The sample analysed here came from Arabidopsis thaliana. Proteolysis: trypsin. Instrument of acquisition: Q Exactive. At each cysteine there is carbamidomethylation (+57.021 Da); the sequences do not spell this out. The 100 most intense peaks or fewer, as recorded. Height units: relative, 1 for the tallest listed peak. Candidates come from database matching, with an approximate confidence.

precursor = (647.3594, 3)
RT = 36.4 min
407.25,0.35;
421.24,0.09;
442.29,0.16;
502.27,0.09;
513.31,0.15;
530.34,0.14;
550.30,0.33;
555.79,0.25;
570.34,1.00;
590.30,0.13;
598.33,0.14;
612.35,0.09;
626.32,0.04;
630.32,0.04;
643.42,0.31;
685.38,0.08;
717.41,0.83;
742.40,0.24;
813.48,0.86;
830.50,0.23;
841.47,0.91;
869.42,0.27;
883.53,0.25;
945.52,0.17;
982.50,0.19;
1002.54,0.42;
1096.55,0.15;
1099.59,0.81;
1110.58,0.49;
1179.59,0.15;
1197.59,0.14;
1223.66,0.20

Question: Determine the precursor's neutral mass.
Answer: First m/z − 1.00728, then × 3: 1939.056 Da.

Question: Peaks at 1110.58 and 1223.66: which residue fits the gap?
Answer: The spacing comes out at 113.08. That corresponds to leucine or isoleucine (L/I), residue mass 113.08.

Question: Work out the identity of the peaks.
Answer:
b7^2	421.24
y4	442.29
y5	513.31
y11^2	550.30
b10^2	555.79
y6	570.34
b5	685.38
y7	717.41
b6	742.40
y8-17	813.48
y8	830.50
b7	841.47
y9	945.52
y10	1002.54
y11	1099.59
b10	1110.58
b11	1223.66

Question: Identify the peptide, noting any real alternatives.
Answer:
* VRKDWGVPGDLFGALPGR - 0.99